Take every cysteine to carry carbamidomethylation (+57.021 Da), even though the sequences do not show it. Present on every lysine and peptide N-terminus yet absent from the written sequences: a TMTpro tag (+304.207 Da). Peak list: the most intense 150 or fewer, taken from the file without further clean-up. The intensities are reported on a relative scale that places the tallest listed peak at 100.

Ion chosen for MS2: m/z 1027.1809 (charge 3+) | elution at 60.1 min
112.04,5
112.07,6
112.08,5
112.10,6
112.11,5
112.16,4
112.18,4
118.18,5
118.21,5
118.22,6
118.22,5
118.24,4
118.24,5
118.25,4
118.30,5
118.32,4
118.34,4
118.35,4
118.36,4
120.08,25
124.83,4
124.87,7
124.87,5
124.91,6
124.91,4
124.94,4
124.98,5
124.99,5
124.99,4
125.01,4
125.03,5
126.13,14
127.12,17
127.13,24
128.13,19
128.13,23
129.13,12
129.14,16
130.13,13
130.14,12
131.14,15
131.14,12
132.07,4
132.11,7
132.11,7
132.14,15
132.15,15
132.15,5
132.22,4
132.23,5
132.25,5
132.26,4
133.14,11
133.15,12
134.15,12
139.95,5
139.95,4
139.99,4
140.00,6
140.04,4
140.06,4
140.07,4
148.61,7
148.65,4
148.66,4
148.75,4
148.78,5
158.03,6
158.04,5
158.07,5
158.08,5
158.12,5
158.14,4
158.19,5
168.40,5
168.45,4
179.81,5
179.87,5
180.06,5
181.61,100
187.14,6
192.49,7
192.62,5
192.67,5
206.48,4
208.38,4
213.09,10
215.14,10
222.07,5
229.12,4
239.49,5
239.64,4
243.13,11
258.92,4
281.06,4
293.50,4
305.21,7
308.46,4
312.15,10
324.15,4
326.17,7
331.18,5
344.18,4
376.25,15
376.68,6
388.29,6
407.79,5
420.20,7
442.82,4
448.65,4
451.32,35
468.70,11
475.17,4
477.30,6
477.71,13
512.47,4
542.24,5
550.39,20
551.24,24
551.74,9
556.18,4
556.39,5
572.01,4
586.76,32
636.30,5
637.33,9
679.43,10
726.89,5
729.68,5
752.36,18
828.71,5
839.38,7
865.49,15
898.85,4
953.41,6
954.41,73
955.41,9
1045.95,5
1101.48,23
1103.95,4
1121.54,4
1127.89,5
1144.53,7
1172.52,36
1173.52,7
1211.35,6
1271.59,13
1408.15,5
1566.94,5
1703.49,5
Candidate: ATCDSDFAVETLELETQGEEVK
Confidence: 0.99
PTMs: only the fixed ones
Formula: C119[13C]14H213N27[15N]4O49S
Monoisotopic mass: 3078.5200 Da
Matched intensity: 45%
Cleavages seen: 13 of 21
From protein: Zinc finger protein 638 (ZNF638, Q14966)
Protein positions: 1154-1175
Labelled peaks:
ion	m/z
y1 +K	451.32
y2 +V	550.39
y3 +E	679.43
y5 +GE	865.49
b1 +A	376.25
b2 +T	477.30
b3 +C	637.33
b4 +D	752.36
b5 +S	839.38
b6 +D	954.41
b7 +F	1101.48
b8 +A	1172.52
b9 +V	1271.59
a8	1144.53
int ETL-H2O	326.17
int ETL	344.18
Imm-F	120.08
intact tag	305.21
reporter	126.13
reporter	127.12
reporter	127.13
reporter	128.13
reporter	128.13
reporter	129.13
reporter	129.14
reporter	130.13
reporter	130.14
reporter	131.14
reporter	131.14
reporter	132.14
reporter	132.15
reporter	132.15
reporter	133.14
reporter	133.15
reporter	134.15
b6 13C	955.41
b8 13C	1173.52

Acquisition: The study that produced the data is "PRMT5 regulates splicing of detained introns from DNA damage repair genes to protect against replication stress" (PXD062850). Sample from Homo sapiens. The sample: material: Merkel cell carcinoma cells. Peptides were produced with trypsin as the protease. The mass spectrometer used was Orbitrap Eclipse, with HCD as the fragmentation method.